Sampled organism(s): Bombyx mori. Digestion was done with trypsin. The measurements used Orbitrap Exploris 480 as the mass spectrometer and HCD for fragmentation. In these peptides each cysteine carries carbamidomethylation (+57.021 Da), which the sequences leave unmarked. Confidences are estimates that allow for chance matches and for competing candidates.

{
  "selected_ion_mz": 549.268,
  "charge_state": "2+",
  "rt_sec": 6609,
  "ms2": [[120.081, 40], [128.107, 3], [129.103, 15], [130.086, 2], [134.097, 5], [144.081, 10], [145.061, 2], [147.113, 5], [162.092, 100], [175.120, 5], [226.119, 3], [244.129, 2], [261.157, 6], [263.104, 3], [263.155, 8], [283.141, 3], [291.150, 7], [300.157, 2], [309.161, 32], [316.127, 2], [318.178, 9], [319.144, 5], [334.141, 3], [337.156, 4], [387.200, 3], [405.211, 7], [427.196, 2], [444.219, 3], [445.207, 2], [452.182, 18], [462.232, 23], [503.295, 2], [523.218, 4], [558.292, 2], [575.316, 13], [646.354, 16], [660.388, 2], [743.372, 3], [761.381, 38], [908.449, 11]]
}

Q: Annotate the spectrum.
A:
y_1 +K 147.113
y_2 +N 261.157
y_3 +G 318.178
y_4 +S 405.211
y_5 +G 462.232
y_6 +L 575.316
y_7 +A 646.354
y_8 +D 761.381
y_9 +F 908.449
b_2 +[+42.0106]-FF 337.156
b_3 +D 452.182
b_4 +A 523.218
y_1-H2O 129.103
y_1-NH3 130.086
y_2-NH3 244.129
y_4-H2O 387.200
y_5-H2O 444.219
y_5-NH3 445.207
y_6-NH3 558.292
y_8-H2O 743.372
b_2-H2O 319.144
a_1 162.092
a_2 309.161
int(GS) 145.061
int(FD) 263.104
int(DAL) 300.157
int(GSGN) 316.127
int(FDA) 334.141
Imm-F 120.081

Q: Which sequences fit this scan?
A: [+42.0106]-FFDALGSGNK
Estimated confidence: probable
Other possibilities: none

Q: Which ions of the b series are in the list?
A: b2, b3 and b4.

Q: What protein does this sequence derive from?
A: Gelsolin-like domain-containing protein (A0A8R1WEF7), residues 222 to 231.

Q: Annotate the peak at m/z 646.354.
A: m/z 646.354 represents y_7, namely the last 7 residues (ALGSGNK), charge 1+.

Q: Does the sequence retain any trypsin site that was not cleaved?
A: None were missed.